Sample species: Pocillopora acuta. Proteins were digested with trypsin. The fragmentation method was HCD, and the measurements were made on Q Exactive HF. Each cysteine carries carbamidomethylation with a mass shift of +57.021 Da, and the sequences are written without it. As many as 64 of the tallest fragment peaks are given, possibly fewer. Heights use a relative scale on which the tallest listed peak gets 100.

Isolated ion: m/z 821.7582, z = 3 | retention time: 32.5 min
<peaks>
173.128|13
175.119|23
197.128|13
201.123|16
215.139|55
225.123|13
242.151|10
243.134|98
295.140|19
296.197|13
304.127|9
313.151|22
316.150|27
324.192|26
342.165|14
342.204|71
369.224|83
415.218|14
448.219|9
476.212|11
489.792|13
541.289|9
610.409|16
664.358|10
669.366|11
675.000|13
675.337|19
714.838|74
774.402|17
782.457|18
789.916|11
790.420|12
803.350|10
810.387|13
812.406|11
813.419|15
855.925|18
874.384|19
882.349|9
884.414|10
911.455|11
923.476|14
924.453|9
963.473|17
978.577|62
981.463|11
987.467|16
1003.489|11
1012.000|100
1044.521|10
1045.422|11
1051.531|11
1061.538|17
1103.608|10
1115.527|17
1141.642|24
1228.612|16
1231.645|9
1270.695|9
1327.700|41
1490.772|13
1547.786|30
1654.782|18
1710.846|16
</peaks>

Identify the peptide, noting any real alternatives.
1. ELVVPSQYGYGEYPVGDKIPPR | near certain

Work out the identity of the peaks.
mz,ion
175.119,y1
197.128,internal VP
215.139,a2
225.123,b2-H2O
243.134,b2
295.140,internal PSQ-H2O
296.197,internal VVP
313.151,internal PSQ
324.192,b3-H2O
342.204,b3
369.224,y3
476.212,internal PSQY
489.792,y9 2+
610.409,y5
664.358,y12 2+
774.402,y14 2+
782.457,y7
855.925,y15 2+
911.455,y16-NH3 2+
963.473,y17 2+
978.577,y9
1003.489,y18-NH3 2+
1012.000,y18 2+
1061.538,y19 2+
1141.642,y10
1270.695,y11
1327.700,y12
1490.772,y13
1547.786,y14
1710.846,y15

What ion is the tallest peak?
m/z 1012.000 is assigned as y18 2+, that is, the last 18 residues (PSQYGYGEYPVGDKIPPR), charge 2+.

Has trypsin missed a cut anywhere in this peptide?
missed=1; after K18.

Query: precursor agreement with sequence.
We calculate m/z 821.7567, so the error is +1.9 ppm.

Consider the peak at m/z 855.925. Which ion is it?
The ion observed at m/z 855.925 is y15 2+. It represents the last 15 residues (YGYGEYPVGDKIPPR), charge 2+.